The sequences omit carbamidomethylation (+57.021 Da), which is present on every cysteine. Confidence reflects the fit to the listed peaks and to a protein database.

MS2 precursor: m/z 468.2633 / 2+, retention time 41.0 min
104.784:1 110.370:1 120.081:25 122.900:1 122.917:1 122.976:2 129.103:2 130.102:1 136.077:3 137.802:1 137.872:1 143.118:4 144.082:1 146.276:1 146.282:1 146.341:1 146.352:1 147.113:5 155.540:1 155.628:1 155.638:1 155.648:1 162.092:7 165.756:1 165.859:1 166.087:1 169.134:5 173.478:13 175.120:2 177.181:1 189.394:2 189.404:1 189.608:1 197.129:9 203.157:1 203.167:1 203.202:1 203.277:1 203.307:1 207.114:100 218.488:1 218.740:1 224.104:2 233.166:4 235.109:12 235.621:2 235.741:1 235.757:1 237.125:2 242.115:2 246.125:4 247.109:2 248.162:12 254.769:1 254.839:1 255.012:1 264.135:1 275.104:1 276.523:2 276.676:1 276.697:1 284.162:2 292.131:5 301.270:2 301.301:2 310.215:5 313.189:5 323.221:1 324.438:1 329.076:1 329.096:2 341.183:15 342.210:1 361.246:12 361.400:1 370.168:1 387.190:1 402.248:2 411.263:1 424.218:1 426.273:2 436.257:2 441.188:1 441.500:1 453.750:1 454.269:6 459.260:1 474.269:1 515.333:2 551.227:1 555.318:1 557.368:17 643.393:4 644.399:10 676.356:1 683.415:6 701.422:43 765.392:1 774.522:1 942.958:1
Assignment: SFGSPVITK 99%
Modified residues: none
Elemental formula: C43H70N10O13
Monoisotopic mass: 934.5124 Da
Precursor error: -0.4 ppm
Matched intensity: 67%
Cleavages seen: 6 of 8
Organism: Nitratidesulfovibrio vulgaris
Order not shown by the fragments: S1-F2, P5-V6
Identified fragments:
147.113 → y1
248.162 → y2
361.246 → y3
557.368 → y5
644.399 → y6
701.422 → y7
235.109 → b2
292.131 → b3
129.103 → y1-H2O
683.415 → y7-H2O
342.210 → y7-H2O^2+
207.114 → a2
264.135 → a3
459.260 → parent-H2O^2+
169.134 → int. PV-CO
197.129 → int. PV
224.104 → int. GSP-H2O
242.115 → int. GSP
284.162 → int. SPV
310.215 → int. PVI
341.183 → int. GSPV
411.263 → int. PVIT
120.081 → F immonium

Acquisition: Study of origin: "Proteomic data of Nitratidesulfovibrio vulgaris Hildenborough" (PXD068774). Species of origin: Nitratidesulfovibrio vulgaris str. Hildenborough. Sample details: strain: Hildenborough DSM 644; material: whole cell pellet; treatment: no sulfamethoxazole; dose: 0 µM; medium: hydrogen, acetate, sulfate; time: day 31, late stationary phase; extract: tryptic digest of crude extract. Proteins were cut into peptides with trypsin. Spectra were acquired by HCD fragmentation; the instrument was Orbitrap Fusion.